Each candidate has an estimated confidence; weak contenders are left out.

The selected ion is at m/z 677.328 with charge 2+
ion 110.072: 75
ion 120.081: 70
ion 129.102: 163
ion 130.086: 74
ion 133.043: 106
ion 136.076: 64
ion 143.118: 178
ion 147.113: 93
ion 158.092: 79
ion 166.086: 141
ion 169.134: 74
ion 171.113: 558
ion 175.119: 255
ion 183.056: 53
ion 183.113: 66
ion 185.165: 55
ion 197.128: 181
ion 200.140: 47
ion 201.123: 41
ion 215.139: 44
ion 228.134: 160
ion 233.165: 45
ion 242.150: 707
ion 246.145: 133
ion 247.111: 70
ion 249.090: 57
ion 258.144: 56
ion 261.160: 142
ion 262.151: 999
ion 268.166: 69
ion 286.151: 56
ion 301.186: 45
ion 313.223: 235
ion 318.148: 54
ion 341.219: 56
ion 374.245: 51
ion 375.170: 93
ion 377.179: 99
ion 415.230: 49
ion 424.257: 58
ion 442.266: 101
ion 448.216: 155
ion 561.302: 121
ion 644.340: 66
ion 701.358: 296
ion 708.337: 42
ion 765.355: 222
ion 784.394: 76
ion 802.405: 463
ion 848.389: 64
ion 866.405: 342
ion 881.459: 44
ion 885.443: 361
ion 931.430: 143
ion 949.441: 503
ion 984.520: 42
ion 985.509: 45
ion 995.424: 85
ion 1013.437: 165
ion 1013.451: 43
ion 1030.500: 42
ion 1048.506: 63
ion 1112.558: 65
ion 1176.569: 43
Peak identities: y1 175.119; y2 262.151; y3 377.179; y4 448.216; y5 561.302; y6 708.337; y7 765.355; y8 866.405; y9 1013.437; b2 171.113; b3 242.150; b4 341.219; y1-17 158.092; y6-64 644.340; y7-64 701.358; y8-64 802.405; y8-18 848.389; y9-64 949.441; y9-18 995.424; y10-64 1048.506; y12-64 1176.569; b5-64 424.257; a2 143.118; a4 313.223; internal GAV 228.134; internal VM[+15.9949] 247.111; internal M[+15.9949]T 249.090; internal AVM[+15.9949] 318.148; internal GAVM[+15.9949] 375.170
Possible peptides:
1) IGAVM[+15.9949]TGM[+15.9949]IADSR: 99%
Mods: oxidation on M5 and oxidation on M8; Chemical formula: C54H96N16O20S2; Share of listed intensity explained: 68%; Cleavages seen: 11 of 12

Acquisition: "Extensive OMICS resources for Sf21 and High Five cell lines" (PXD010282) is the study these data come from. The study covers Spodoptera frugiperda and Trichoplusia ni. Recorded for this sample: strain: Sf21; material: cells; extract: tryptic peptides, high pH reversed-phase prefractionated; method: MaxQuant Andromeda peak list, HCD FTMS. Proteolytic enzyme: trypsin. Charge deconvolution was applied to those fragments whose charge was readable.